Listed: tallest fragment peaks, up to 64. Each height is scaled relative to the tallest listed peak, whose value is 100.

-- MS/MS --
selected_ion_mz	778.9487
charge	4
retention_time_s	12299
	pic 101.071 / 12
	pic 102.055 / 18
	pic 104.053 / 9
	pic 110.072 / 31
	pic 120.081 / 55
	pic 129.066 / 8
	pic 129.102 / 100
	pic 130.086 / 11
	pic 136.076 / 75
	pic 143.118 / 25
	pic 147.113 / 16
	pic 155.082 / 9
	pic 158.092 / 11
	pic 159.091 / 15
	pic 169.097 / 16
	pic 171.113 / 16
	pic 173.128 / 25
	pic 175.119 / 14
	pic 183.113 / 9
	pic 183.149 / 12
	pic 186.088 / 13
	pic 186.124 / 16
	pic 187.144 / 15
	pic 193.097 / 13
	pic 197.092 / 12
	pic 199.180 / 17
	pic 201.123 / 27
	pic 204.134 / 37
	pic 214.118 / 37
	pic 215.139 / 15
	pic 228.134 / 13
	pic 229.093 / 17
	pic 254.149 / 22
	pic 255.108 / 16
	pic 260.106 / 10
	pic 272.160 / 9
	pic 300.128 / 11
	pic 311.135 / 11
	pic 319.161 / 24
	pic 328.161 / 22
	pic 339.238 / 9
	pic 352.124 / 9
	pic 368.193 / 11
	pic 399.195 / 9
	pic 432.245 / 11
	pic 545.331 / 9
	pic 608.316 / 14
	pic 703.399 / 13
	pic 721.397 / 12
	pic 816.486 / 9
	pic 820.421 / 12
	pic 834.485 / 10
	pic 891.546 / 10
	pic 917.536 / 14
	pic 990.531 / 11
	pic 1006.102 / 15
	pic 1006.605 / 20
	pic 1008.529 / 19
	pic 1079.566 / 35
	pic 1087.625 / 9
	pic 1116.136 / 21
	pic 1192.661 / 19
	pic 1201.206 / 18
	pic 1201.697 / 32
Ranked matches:
- VNNASLIGLGYTQTLRPGVKLTLSALIDGK - 99%
Modified residues: none | Chemical formula: C139H238N38O42 | Precursor error: +0.0 ppm | Matched intensity: 52% | Backbone bonds with an ion: 16 of 29 | Measured neutral mass: 3111.766 Da
What each peak is:
* 101.071 = immonium Q
* 129.102 = y1-H2O+
* 130.086 = y1-NH3+
* 136.076 = immonium Y
* 147.113 = y1+
* 186.124 = a2+
* 197.092 = b2-NH3+
* 204.134 = y2+
* 214.118 = b2+
* 228.134 = int GLG
* 254.149 = int PGV
* 272.160 = int ASL
* 300.128 = int NNA
* 311.135 = b3-NH3+
* 319.161 = y3+
* 328.161 = b3+
* 399.195 = b4+
* 432.245 = y4+
* 545.331 = y5+
* 703.399 = y7+
* 816.486 = y8+
* 891.546 = y17++
* 917.536 = y9+
* 1006.102 = y19++
* 1006.605 = y19++ 13C
* 1087.625 = y20++
* 1116.136 = y21++
* 1201.206 = y23++
* 1201.697 = y23++ 13C

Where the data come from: The sample was taken from Homo sapiens. Experimental condition: material: peripheral blood mononuclear cells; treatment: inflammatory stimulation plus dexamethasone; extract: nuclear proteins; method: Q Exactive LC-MS/MS. Cleavage enzyme: trypsin. The experiment used HCD for fragmentation.